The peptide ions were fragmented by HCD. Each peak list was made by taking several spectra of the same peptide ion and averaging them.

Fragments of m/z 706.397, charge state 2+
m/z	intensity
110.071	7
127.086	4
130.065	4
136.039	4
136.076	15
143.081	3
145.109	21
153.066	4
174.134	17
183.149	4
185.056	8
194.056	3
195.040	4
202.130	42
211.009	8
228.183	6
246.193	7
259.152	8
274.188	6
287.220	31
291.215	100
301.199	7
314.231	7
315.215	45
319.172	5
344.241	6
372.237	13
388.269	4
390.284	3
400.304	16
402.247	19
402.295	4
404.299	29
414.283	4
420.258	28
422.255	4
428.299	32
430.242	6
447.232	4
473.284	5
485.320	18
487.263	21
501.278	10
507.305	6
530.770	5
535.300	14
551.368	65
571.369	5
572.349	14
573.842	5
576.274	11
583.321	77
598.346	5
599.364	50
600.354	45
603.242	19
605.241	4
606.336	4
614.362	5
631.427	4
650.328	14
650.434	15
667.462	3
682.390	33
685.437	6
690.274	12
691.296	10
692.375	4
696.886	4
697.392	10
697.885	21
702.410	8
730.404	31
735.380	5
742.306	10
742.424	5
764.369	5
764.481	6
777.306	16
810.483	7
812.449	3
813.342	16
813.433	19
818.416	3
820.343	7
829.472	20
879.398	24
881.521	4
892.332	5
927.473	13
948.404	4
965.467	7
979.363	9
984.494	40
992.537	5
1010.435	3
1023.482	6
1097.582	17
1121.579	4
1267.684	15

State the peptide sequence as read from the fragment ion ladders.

Precursor m/z = 706.397, charge = 2+, neutral mass = 1410.779 Da.

y series, read from the C-terminus, starting from water plus a proton (19.018):
y1 291.215: +272.197 = K(+144.10)
y2 420.258: +129.043 = E
y3 583.321: +163.063 = Y
y4 682.390: +99.069 = V
y5 813.433: +131.043 = M
y6 927.473: +114.040 = N
y7 984.494: +57.021 = G
y8 1097.582: +113.088 = L/I
Last y -> MH+ (whole peptide): 314.20 = a gap consistent with A + V, or G + L/I, after taking off the terminal +144.10

b ladder, read from the N-terminal end, beginning with a proton (1.007):
b1 202.130: +201.123 = G with the terminal +144.10
b2 315.215: +113.085 = L/I
b3 428.299: +113.084 = L/I
b4 485.320: +57.021 = G
b5 599.364: +114.044 = N
b6 730.404: +131.040 = M
b7 829.472: +99.068 = V
b8 992.537: +163.065 = Y
b9 1121.579: +129.042 = E
Last b ion to MH+ minus water: 272.20 = K(+144.10)

Calculated mass 1410.778 Da; matched peptide [iTRAQ4plex]-GILGNMVYEK[iTRAQ4plex]. Telling L from I takes more than these masses.

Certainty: very high
Labelled peaks:
ion	m/z
Imm-Y	136.08
tag ion	145.11
a_1+	174.13
b_1+	202.13
y_1-NH3+	274.19
a_2+	287.22
y_1+	291.22
b_2+	315.22
a_3+	400.30
y_2-H2O+	402.25
y_2+	420.26
b_3+	428.30
b_4+	485.32
a_5+	571.37
y_3+	583.32
b_5+	599.36
y_4+	682.39
prec-H2O++	697.39
prec-NH3++	697.89
a_6+	702.41
b_6+	730.40
b_7-NH3+	812.45
y_5+	813.43
b_7+	829.47
y_6+	927.47
y_7+	984.49
b_8+	992.54
y_8+	1097.58
b_9+	1121.58